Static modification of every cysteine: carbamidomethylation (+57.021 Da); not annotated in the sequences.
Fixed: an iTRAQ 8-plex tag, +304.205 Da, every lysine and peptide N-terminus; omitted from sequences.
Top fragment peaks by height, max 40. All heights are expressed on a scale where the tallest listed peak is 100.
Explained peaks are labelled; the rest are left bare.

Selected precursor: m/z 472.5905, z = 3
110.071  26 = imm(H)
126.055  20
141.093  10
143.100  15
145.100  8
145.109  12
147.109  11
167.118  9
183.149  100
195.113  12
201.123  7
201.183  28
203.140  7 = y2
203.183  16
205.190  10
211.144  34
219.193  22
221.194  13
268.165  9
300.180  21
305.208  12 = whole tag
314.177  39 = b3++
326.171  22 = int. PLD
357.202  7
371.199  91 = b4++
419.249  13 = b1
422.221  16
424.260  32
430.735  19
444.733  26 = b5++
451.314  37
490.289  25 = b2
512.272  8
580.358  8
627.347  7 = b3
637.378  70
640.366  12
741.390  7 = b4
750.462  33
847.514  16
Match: NAHNFPLDLA
Probability: 0.99
Not ruled out: none
Modifications: only the fixed ones | Mass error: -1.1 ppm | Explained intensity: 31% | Cleavages seen: 6 of 9 | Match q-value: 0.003

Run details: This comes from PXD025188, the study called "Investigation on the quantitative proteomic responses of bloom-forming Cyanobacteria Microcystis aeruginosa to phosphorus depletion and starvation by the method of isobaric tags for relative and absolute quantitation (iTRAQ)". Sample: Microcystis aeruginosa. Recorded for this sample: strain: FACHB-905; material: cells; medium: BG-11 with varied phosphorus; time: 7 days; mixed conditions: phosphorus 5.4 mg/L (2 replicates), 0.054 mg/L (3 replicates), 0 mg/L (3 replicates); fraction: SCX fraction 5. Proteins were subjected to digestion with trypsin. These are HCD spectra acquired on Q Exactive HF.